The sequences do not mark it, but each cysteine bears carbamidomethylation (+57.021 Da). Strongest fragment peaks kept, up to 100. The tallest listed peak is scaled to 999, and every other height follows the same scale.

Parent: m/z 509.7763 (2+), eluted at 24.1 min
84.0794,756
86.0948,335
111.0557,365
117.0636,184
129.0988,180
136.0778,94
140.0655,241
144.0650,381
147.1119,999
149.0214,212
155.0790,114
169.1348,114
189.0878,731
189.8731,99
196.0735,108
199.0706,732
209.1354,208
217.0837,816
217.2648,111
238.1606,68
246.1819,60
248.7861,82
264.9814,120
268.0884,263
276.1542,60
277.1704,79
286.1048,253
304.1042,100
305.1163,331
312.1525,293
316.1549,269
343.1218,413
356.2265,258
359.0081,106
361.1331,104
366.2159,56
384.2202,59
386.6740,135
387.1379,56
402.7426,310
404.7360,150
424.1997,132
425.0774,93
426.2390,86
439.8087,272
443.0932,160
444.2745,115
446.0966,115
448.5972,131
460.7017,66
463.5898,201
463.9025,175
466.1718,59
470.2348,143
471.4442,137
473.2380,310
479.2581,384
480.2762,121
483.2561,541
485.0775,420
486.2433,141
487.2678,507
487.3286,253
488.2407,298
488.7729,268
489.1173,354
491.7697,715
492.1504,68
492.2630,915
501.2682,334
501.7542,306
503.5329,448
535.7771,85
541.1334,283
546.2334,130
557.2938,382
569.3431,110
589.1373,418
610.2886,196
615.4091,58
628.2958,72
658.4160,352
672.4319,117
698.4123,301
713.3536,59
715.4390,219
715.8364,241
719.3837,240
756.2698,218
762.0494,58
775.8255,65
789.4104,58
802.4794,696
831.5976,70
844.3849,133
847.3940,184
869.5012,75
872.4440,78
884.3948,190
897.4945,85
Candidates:
- DTSGK(carb)IQVK, 90%
Mods: carbamylation on K5
Chemical formula: C42H75N13O16
Error: -7.3 ppm
Matched intensity: 33%
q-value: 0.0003
Protein match: Aspartate--tRNA(Asp/Asn) ligase (aspS, I3R2A4)
Residues: 38-46
Species: Haloferax mediterranei
Neutral mass: 1017.538 Da
Residues whose order the peaks leave open: D1-T2, I6-Q7
Peak annotations:
* 147.1119 = y1 +K
* 246.1819 = y2 +V
* 487.3286 = y4 +IQ
* 658.4160 = y5 +K(carb)
* 715.4390 = y6 +G
* 802.4794 = y7 +S
* 217.0837 = b2 +DT
* 361.1331 = b4 +SG
* 872.4440 = b8
* 356.2265 = y3-H2O
* 698.4123 = y6-NH3
* 199.0706 = b2-H2O
* 286.1048 = b3-H2O
* 343.1218 = b4-H2O
* 628.2958 = b6-NH3
* 189.0878 = a2
* 501.2682 = parent-NH3^2
* 84.0794 = K-NH3 immonium
* 86.0948 = L/I immonium

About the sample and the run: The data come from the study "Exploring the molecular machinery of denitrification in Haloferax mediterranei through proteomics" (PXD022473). Sample origin: Haloferax mediterranei ATCC 33500. Proteolysis was carried out with trypsin. Fragmentation = CID.